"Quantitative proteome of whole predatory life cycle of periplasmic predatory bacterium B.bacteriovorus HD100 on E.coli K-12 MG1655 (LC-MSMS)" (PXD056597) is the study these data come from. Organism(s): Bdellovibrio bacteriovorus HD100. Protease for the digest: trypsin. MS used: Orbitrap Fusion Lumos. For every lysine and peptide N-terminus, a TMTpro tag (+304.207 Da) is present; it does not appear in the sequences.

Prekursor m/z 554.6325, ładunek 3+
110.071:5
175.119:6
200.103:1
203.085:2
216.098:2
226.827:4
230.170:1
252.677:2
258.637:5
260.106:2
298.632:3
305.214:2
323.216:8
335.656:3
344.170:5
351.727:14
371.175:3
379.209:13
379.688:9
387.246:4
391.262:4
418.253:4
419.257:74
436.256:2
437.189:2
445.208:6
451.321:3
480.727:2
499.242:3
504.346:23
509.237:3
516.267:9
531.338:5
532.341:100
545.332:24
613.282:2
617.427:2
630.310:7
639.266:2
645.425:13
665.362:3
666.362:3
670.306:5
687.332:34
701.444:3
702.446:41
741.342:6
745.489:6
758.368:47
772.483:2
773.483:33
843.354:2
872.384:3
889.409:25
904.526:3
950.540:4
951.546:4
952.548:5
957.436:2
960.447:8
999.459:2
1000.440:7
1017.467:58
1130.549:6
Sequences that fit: {"NIIGAMAGNHGFR": "99%"}
Modified residues: only the fixed ones | Formula: C66[13C]7H117N21[15N]2O19S | Calculated mass: 1660.8792 Da | Share of listed intensity explained: 84% | Bond coverage: 11 of 12 | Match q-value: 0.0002 | Observed mass: 1660.876 Da | Order taken from the database: G11-F12
What each peak is: 110.071 (immonium H), 175.119 (y1), 203.085 (internal AM), 258.637 (y4^2), 260.106 (internal GAM), 305.214 (cleaved tag), 335.656 (y6-NH3^2), 344.170 (y6^2), 371.175 (y7-NH3^2), 379.209 (y3), 379.688 (y7^2), 391.262 (a1), 419.257 (b1), 445.208 (y8^2), 480.727 (y9^2), 499.242 (y4-NH3), 504.346 (a2), 509.237 (y10^2), 516.267 (y4), 532.341 (b2), 613.282 (y5-NH3), 617.427 (a3), 630.310 (y5), 645.425 (b3), 670.306 (y6-NH3), 687.332 (y6), 702.446 (b4), 741.342 (y7-NH3), 745.489 (a5), 758.368 (y7), 773.483 (b5), 872.384 (y8-NH3), 889.409 (y8), 904.526 (b6), 960.447 (y9), 1000.440 (y10-NH3), 1017.467 (y10), 1130.549 (y11)